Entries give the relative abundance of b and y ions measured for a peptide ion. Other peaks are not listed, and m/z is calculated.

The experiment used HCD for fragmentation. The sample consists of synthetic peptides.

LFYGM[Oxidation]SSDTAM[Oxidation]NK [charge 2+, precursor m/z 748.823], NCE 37
[147.113, 8] <y1>,
[261.160, 100] <b2>,
[408.191, 33] <y3>,
[424.223, 2] <b3>,
[479.228, 26] <y4>,
[481.245, 5] <b4>,
[508.705, 2] <y9++>,
[537.216, 1] <y10++>,
[580.276, 34] <y5>,
[695.303, 17] <y6>,
[782.335, 23] <y7>,
[869.367, 39] <y8>,
[1016.402, 3] <y9>,
[1073.424, 19] <y10>,
[1236.491, 7] <b11>

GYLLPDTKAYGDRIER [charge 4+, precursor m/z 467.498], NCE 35
[175.119, 51] <y1>,
[221.092, 22] <b2>,
[287.177, 8] <y4++>,
[304.162, 1] <y2>,
[327.170, 2] <y8+++>,
[334.176, 9] <b3>,
[369.868, 2] <y9+++>,
[373.201, 2] <y6++>,
[403.551, 11] <y10+++>,
[441.893, 5] <y11+++>,
[447.260, 1] <b4>,
[454.733, 11] <y7++>,
[474.244, 100] <y12+++>,
[490.251, 40] <y8++>,
[511.939, 7] <y13+++>,
[554.299, 15] <y9++>,
[573.347, 5] <y4>,
[604.823, 65] <y10++>,
[662.336, 41] <y11++>,
[710.863, 67] <y12++>,
[767.405, 2] <y13++>

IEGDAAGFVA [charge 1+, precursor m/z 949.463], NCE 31
[189.123, 23] <y2>,
[243.134, 80] <b2>,
[300.155, 33] <b3>,
[415.182, 85] <b4>,
[486.219, 33] <b5>,
[557.257, 50] <b6>,
[614.278, 100] <b7>,
[761.346, 80] <b8>,
[860.415, 24] <b9>

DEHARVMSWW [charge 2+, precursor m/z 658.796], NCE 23
[205.097, 100] <y1>,
[391.176, 25] <y2>,
[536.761, 50] <y8++>,
[556.751, 100] <b9++>,
[839.383, 50] <b7>,
[926.415, 50] <b8>,
[1112.494, 50] <b9>